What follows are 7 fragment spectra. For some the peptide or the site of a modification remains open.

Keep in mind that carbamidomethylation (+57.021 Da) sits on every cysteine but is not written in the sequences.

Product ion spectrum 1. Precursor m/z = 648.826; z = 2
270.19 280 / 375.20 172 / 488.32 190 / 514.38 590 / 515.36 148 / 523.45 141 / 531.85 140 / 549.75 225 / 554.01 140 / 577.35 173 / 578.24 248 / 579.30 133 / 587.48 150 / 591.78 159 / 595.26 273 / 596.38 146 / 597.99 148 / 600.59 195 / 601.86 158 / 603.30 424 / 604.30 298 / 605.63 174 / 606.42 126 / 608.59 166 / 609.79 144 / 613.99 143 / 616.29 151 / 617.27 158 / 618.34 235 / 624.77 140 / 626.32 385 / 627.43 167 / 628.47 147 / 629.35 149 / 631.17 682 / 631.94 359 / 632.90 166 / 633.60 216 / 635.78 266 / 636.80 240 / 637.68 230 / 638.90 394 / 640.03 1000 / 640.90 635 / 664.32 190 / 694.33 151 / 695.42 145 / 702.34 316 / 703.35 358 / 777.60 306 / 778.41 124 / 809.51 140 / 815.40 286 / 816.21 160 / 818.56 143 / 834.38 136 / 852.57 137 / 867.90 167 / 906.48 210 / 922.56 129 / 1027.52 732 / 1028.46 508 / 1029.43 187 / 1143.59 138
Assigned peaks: b3 = 270.19; y3 = 375.20; y4 = 488.32; y9^2 = 514.38; b6 = 595.26; y5 = 603.30; precursor-H2O^2 = 640.03; b7 = 694.33; y6 = 702.34; y7 = 815.40; y7 M+1 = 816.21; b9 = 922.56; y9 = 1027.52; y9 M+1 = 1028.46
Top hit: GPDPDLVDIAER (prob. 99%)
Matched intensity: 33% | Order not shown by the fragments: G1-D3, P4-D5, A10-R12

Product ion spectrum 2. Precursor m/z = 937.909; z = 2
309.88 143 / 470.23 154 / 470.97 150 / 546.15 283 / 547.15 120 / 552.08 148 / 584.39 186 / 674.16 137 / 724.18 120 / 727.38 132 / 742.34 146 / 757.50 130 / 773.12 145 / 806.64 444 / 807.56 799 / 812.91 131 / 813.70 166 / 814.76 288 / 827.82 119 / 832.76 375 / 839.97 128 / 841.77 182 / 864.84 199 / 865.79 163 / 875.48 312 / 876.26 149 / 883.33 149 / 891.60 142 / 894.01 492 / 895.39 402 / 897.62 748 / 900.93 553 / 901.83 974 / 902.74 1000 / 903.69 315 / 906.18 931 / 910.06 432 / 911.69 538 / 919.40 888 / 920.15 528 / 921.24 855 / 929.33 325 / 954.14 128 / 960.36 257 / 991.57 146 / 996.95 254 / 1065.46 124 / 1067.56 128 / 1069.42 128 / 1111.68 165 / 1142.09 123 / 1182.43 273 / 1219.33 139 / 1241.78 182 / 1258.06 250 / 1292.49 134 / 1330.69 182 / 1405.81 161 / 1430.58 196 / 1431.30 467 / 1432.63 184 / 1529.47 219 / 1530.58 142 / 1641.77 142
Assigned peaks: y3 = 470.23; b5 = 546.15; b5 M+1 = 547.15; y4 = 584.39; precursor-H2O^2 = 929.33; y8 = 1069.42; b12 = 1405.81; y11 = 1430.58; y12 = 1529.47; y12 M+1 = 1530.58
Top hit: M(+15.99)PTVTMEQTQQNYCK (prob. 80%); else MPTVTM(+15.99)EQTQQNYCK (prob. 5%)
Positional isomers that this scan does not fully resolve.

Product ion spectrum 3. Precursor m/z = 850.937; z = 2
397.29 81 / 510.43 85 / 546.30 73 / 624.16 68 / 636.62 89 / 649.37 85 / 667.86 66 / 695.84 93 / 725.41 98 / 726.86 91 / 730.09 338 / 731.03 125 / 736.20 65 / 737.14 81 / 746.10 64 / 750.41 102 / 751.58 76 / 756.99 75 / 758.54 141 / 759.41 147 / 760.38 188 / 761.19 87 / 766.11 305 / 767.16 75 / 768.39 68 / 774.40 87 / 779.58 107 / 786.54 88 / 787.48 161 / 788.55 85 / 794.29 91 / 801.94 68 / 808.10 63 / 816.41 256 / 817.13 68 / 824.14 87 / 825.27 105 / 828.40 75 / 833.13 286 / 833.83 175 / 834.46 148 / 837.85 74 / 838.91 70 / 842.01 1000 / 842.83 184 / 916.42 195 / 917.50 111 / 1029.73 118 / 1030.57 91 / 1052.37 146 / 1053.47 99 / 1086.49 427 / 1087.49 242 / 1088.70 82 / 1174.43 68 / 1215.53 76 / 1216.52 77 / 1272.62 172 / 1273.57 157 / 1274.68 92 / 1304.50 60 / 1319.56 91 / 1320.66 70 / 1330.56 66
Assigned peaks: y3 = 397.29; y4 = 510.43; y12^2 = 730.09; y13^2 = 786.54; y6 = 787.48; y6 M+1 = 788.55; precursor-H2O^2 = 842.01; y7 = 916.42; y7 M+1 = 917.50; y8 = 1029.73; y8 M+1 = 1030.57; y9 = 1086.49; y9 M+1 = 1087.49; b10-NH3 = 1174.43; y10 = 1272.62; y10 M+1 = 1273.57; b11 = 1304.50
Top hit: ELGEWGLENYLHIK (prob. 99%)
Matched intensity: 41% | Order not shown by the fragments: G3-E4, N9-Y10, H12-K14

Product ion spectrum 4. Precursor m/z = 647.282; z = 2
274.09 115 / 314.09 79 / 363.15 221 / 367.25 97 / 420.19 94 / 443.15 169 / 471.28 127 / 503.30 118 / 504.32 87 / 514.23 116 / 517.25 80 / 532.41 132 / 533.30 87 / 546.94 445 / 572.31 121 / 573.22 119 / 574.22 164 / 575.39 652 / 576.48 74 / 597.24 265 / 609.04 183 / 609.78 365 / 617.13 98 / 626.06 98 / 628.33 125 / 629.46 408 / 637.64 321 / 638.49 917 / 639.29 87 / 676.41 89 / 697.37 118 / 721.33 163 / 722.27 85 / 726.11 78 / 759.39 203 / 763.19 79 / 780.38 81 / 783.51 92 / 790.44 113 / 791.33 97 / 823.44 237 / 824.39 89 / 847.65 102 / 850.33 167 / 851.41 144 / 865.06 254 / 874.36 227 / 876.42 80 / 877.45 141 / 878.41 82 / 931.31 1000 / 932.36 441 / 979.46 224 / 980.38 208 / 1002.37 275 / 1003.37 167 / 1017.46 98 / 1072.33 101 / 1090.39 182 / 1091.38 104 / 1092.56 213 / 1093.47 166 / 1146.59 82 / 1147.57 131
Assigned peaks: b3-H2O = 274.09; b4 = 363.15; y3 = 367.25; b5 = 420.19; y4 = 514.23; b6-H2O = 517.25; y10^2 = 575.39; y11-H2O^2 = 609.78; y5 = 628.33; precursor-H2O^2 = 638.49; y6 = 759.39; b8-NH3 = 763.19; b8 = 780.38; y7 = 874.36; y8 = 931.31; y8 M+1 = 932.36; y9 = 1002.37; y9 M+1 = 1003.37; b10-H2O = 1072.33; b10 = 1090.39; b10 M+1 = 1091.38; b11 = 1147.57
Top hit: GSFAGDMNFYGK (prob. 99%)
Matched intensity: 48% | Order not shown by the fragments: G1-S2

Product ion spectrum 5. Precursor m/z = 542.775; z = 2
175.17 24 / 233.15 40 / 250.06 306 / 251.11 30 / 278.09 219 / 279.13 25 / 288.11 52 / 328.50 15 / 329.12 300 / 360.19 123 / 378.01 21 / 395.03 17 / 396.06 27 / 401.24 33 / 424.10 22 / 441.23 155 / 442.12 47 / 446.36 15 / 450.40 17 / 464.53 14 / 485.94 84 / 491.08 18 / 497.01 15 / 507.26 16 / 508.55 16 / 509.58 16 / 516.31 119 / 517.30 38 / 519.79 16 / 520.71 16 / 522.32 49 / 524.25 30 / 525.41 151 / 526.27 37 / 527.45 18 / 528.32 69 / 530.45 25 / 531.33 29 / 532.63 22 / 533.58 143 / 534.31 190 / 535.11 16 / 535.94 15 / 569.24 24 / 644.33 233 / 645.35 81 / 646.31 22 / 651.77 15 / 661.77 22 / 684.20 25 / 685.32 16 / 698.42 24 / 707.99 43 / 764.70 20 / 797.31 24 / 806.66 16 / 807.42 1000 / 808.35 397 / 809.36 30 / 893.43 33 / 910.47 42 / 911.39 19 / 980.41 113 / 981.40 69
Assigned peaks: y1 = 175.17; a2 = 250.06; b2 = 278.09; y2 = 288.11; y3 = 401.24; b3-NH3 = 424.10; b3 = 441.23; b3 M+1 = 442.12; y7^2 = 485.94; y4 = 516.31; y4 M+1 = 517.30; precursor-H2O^2 = 533.58; b4 = 569.24; y5 = 644.33; y5 M+1 = 645.35; b5 = 684.20; b6 = 797.31; y6 = 807.42; y6 M+1 = 808.35; b7-NH3 = 893.43; b7 = 910.47; b7 M+1 = 911.39
Top hit: NYYQDLLR (prob. 99%)
Matched intensity: 63% | Order not shown by the fragments: none

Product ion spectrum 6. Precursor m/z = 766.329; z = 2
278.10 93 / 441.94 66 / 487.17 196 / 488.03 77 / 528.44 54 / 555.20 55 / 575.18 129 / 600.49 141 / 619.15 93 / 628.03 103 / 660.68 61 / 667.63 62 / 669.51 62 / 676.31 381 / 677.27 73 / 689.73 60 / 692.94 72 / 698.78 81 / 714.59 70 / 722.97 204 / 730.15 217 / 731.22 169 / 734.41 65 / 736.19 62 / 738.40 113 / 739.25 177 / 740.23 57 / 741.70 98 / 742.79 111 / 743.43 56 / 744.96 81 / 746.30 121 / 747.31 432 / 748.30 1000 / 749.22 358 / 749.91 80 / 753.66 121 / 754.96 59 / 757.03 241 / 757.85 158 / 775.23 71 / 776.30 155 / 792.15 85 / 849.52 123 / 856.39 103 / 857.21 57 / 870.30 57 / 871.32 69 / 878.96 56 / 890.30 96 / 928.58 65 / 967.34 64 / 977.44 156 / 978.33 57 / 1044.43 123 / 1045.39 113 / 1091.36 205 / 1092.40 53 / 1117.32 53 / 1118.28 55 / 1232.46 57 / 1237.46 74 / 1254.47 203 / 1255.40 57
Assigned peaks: b2 = 278.10; b4 = 555.20; y6 = 575.18; y12^2 = 628.03; y7 = 676.31; y7 M+1 = 677.27; b6-H2O = 739.25; y8 = 775.23; b7 = 856.39; b7 M+1 = 857.21; y9 = 890.30; y10 = 977.44; y10 M+1 = 978.33; y11 = 1091.36; y11 M+1 = 1092.40; b9 = 1117.32; y12-NH3 = 1237.46; y12 = 1254.47; y12 M+1 = 1255.40
Top hit: YNYNSDVTCGGPGK (prob. 99%)
Matched intensity: 27% | Order not shown by the fragments: Y1-N2, G10-K14

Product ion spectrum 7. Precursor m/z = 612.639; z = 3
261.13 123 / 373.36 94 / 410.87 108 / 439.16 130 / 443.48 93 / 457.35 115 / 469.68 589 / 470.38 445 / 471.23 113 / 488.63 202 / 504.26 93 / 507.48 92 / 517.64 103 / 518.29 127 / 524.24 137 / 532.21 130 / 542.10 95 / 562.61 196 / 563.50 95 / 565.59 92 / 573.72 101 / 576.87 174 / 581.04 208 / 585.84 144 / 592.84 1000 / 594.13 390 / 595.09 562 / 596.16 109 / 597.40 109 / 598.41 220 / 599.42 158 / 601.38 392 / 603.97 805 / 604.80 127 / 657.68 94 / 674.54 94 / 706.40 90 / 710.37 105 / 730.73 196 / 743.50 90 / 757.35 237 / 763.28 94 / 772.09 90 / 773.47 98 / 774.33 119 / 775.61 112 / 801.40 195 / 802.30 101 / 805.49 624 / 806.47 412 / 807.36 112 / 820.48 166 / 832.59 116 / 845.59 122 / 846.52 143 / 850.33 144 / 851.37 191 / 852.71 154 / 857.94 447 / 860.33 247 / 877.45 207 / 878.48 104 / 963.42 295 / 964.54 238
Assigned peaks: y8^2 = 439.16; y10^2 = 532.21; y6 = 706.40; b6 = 773.47; y7 = 820.48; b15^2 = 845.59; b7 = 860.33; y8 = 877.45; y8 M+1 = 878.48
Top hit: MYEHIVSVGNLM(+15.99)LGEK (prob. 99%)
Matched intensity: 10% | Order not shown by the fragments: M1-V6, L11-E15

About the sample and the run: Source species: Ceratopteris richardii. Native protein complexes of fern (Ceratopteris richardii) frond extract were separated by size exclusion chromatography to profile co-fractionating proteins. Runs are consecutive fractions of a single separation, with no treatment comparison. The digesting enzyme was trypsin. MS/MS acquired on Orbitrap Fusion. MS2 resolution: low (0.5 m/z tolerance).